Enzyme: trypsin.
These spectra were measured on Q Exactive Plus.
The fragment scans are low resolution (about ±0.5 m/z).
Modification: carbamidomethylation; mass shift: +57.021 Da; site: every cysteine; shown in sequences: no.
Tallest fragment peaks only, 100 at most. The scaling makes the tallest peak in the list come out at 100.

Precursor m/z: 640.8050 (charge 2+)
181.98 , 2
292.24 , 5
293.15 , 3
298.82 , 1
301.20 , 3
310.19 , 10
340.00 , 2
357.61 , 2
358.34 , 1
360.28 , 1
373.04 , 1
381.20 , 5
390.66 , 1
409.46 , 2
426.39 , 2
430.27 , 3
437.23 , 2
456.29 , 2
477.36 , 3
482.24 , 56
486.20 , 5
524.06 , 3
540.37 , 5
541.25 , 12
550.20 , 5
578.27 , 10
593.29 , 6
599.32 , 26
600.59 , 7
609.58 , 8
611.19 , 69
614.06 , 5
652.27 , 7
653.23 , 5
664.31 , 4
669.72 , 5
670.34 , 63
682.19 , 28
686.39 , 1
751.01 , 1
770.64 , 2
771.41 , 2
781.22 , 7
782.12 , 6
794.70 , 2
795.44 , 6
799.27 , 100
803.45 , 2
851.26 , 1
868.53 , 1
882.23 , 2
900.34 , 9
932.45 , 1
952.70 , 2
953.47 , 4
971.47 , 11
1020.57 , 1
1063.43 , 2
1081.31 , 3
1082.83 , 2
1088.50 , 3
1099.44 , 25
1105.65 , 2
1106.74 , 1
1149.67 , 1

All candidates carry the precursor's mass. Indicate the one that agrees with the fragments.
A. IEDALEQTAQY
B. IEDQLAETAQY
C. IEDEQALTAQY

Best fit: B

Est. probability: 0.99
Assigned peaks:
181.98 y1
292.24 y2-H2O
310.19 y2
340.00 b3-H2O
381.20 y3
482.24 y4
486.20 b4
593.29 y5-H2O
599.32 b5
611.19 y5
652.27 b6-H2O
664.31 y6-H2O
670.34 b6
682.19 y6
771.41 a7
781.22 b7-H2O
795.44 y7
799.27 b7
900.34 b8
953.47 b9-H2O
971.47 b9
1099.44 b10